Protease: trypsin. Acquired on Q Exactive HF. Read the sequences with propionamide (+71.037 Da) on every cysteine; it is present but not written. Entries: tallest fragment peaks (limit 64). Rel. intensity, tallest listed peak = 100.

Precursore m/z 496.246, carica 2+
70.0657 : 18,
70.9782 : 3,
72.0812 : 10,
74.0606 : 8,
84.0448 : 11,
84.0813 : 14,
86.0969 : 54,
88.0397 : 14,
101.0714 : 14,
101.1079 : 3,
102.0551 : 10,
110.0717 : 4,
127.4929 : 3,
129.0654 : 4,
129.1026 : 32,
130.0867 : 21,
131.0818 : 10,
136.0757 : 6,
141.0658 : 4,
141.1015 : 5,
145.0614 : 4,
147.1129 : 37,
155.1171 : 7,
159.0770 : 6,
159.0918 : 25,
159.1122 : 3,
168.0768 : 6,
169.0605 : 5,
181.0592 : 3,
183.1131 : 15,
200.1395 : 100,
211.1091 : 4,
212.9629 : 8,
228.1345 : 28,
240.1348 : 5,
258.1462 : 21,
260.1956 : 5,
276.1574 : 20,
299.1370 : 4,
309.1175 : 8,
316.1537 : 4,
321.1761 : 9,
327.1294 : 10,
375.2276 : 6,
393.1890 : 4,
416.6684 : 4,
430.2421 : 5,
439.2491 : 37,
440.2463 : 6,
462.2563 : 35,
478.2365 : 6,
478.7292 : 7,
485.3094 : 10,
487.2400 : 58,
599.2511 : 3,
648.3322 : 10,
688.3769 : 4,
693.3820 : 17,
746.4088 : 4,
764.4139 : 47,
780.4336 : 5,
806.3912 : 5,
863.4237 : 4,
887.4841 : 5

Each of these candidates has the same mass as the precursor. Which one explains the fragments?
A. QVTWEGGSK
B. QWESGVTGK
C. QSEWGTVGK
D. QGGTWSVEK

D

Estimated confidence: near certain, 99%
Fragment ions: 72.0812 V immonium, 74.0606 T immonium, 84.0448 E-H2O immonium, 84.0813 K-NH3 immonium, 101.0714 a1, 101.1079 K immonium, 102.0551 E immonium, 129.1026 y1-H2O, 130.0867 y1-NH3, 147.1129 y1, 159.0918 W immonium, 168.0768 b2-H2O, 169.0605 b2-NH3, 258.1462 y2-H2O, 276.1574 y2, 316.1537 y5-NH3²⁺, 327.1294 b4-NH3, 375.2276 y3, 462.2563 y4, 487.2400 precursor-H2O²⁺, 599.2511 b6-H2O, 648.3322 y5, 806.3912 y7, 863.4237 y8